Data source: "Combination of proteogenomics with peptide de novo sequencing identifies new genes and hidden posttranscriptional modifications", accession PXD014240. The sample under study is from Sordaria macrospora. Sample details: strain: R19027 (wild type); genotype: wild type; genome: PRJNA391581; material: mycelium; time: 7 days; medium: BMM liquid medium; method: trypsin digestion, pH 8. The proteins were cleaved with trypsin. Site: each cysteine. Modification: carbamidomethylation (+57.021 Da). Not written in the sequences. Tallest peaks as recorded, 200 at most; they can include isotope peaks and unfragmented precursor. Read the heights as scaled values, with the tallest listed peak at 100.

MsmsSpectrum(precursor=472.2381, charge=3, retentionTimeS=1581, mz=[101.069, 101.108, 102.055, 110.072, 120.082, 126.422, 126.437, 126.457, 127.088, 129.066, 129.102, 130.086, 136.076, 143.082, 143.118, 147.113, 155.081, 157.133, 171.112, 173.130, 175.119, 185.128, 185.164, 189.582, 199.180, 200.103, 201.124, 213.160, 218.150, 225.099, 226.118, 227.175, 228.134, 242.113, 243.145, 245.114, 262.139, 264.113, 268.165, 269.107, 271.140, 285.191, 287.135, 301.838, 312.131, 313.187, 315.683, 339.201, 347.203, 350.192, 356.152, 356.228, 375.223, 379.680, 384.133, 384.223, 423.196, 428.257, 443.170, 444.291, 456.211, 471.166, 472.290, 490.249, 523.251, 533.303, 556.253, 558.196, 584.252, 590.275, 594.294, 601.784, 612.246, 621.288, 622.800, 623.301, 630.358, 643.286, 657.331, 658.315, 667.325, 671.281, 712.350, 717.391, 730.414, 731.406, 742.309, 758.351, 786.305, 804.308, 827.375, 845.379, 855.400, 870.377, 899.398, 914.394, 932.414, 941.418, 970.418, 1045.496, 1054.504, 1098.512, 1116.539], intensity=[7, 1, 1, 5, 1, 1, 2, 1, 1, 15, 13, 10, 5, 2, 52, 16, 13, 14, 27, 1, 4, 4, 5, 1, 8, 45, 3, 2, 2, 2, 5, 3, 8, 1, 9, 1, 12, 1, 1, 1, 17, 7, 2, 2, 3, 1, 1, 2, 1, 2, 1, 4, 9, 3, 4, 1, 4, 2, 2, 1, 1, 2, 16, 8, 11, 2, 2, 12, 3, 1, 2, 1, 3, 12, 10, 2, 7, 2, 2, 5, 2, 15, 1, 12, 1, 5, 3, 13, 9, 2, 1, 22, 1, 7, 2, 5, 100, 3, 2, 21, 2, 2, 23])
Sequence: VAGAAISSHMDIDK 0.99
Modifications: none
Molecular formula: C59H99N17O21S
Calculated monoisotopic mass: 1413.6922 Da
Precursor error: +0.2 ppm
Explained intensity: 71%
Bonds covered: 13 of 13
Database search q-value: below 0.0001
Source protein: Aldehyde dehydrogenase (SMACR_08869, A0A8S8ZEQ2)
Protein's organism: Sordaria macrospora
Order not fixed by the main ion series: none
Fragment annotation: 101.069 -> AG-CO internal, 101.108 -> imm(K), 110.072 -> imm(H), 129.066 -> AG internal, 129.102 -> y1-H2O, 130.086 -> y1-NH3, 143.082 -> AA internal, 143.118 -> a2, 147.113 -> y1, 157.133 -> AI-CO internal, 171.112 -> b2, 173.130 -> IS-CO internal, 185.128 -> AI internal, 200.103 -> AGA internal, 201.124 -> IS internal, 225.099 -> SH internal, 228.134 -> b3, 245.114 -> y2-NH3, 262.139 -> y2, 269.107 -> HM internal, 271.140 -> AGAA internal, 312.131 -> SSH internal, 313.187 -> GAAI internal, 375.223 -> y3, 379.680 -> y6²⁺, 384.133 -> HMD internal, 423.196 -> y7²⁺, 443.170 -> SSHM internal, 471.166 -> SHMD internal, 490.249 -> y4, 523.251 -> y9²⁺, 594.294 -> y11²⁺, 621.288 -> y5, 622.800 -> y12²⁺, 623.301 -> y12²⁺ 13C, 658.315 -> y13²⁺, 758.351 -> y6, 827.375 -> y7-H2O, 845.379 -> y7, 914.394 -> y8-H2O, 932.414 -> y8, 1045.496 -> y9, 1098.512 -> y10-H2O, 1116.539 -> y10